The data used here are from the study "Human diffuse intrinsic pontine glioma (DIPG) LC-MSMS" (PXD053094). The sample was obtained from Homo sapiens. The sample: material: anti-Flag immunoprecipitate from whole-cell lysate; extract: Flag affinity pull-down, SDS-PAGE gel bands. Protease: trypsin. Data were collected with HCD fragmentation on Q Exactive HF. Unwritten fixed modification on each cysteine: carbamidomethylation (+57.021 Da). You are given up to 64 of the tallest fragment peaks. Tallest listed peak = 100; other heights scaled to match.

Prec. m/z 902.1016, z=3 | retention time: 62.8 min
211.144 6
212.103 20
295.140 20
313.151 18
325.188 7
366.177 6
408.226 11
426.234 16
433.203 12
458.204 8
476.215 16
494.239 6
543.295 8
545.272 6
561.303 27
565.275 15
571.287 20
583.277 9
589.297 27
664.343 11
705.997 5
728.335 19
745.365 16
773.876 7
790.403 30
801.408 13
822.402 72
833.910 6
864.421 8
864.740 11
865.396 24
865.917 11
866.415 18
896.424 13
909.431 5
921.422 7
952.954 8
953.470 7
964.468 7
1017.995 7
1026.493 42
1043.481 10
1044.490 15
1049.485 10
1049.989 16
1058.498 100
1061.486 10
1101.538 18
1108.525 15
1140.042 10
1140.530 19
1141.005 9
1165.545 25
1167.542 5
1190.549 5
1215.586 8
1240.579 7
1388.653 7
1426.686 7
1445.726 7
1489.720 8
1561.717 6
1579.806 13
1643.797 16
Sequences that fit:
1) LPNTYPNSSSPGPGGLGGSVHYATM[+15.9949]AR (99%)
Molecular formula: C116H178N34O39S
Calculated mass: 2703.2711 Da
Error: +4.4 ppm
Share of listed intensity explained: 83%
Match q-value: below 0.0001
Protein: Dedicator of cytokinesis protein 7 (DOCK7, Q96N67)
Species: Homo sapiens
Observed mass: 2703.283 Da
Order taken from the database: L1-P2, P6-N7, P13-L16, G18-S19, T24-R27
Explained peaks: y4 = 494.24; y5 +A = 565.28; y6 +Y = 728.34; y7 +H = 865.40; y7^2 = 433.20; y8 +V = 964.47; y10 +GS = 1108.53; y11 +G = 1165.55; y11^2 = 583.28; y15 = 1489.72; y15^2 = 745.37; y16^2 +G = 773.88; y17 +P = 1643.80; y17^2 = 822.40; y18^2 +S = 865.92; y19^2 +S = 909.43; y20^2 +S = 952.95; y22^2 +PN = 1058.50; y23^2 +Y = 1140.04; y24^2 +T = 1190.55; b2 +LP = 211.14; b3 +N = 325.19; b4 +T = 426.23; b5 +Y = 589.30; b10 = 1061.49; y6-CH4SO = 664.34; y11-CH4SO = 1101.54; y17-CH4SO = 1579.81; y17-CH4SO^2 = 790.40; y22-CH4SO^2 = 1026.49; y22-H2O^2 = 1049.49; y22-NH3^2 = 1049.99; b4-H2O = 408.23; b5-H2O = 571.29; b10-H2O = 1043.48; b11-H2O = 1140.53; a5 = 561.30; precursor-NH3^3 = 896.42; internal PN = 212.10; internal PNT-H2O = 295.14; internal PNT = 313.15; internal PGPGG = 366.18; internal PNTY = 476.22; y18^2 M+1 = 866.42